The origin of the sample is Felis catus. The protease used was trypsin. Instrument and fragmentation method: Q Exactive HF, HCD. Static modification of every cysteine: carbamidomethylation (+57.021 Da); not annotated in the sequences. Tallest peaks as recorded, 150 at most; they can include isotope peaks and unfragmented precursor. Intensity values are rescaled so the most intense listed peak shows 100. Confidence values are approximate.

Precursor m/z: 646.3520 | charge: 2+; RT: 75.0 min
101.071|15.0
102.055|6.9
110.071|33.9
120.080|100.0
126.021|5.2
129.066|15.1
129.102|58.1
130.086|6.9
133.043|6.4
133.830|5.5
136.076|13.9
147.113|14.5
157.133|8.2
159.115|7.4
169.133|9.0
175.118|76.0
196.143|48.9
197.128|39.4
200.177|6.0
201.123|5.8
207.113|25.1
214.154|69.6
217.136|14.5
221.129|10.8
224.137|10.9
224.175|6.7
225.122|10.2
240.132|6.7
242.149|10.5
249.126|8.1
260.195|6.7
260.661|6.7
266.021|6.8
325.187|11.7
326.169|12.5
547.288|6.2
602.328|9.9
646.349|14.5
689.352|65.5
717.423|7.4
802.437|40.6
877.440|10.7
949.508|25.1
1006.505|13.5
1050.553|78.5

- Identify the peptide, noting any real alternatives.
  QITFLSAQIDR (very strong, 99%)

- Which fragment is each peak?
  {"120.080": "immonium F", "1050.553": "y9", "175.118": "y1", "214.154": "a2", "689.352": "y6", "802.437": "y7", "949.508": "y8", "101.071": "a1", "646.349": "parent 2+", "326.169": "b3-NH3", "325.187": "b3-H2O", "224.137": "b2-H2O", "242.149": "b2", "225.122": "b2-NH3", "602.328": "y5", "201.123": "internal LS"}

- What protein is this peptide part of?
  Regulator of G protein signaling 6 (RGS6, A0ABI7Y724), residues 264 to 274.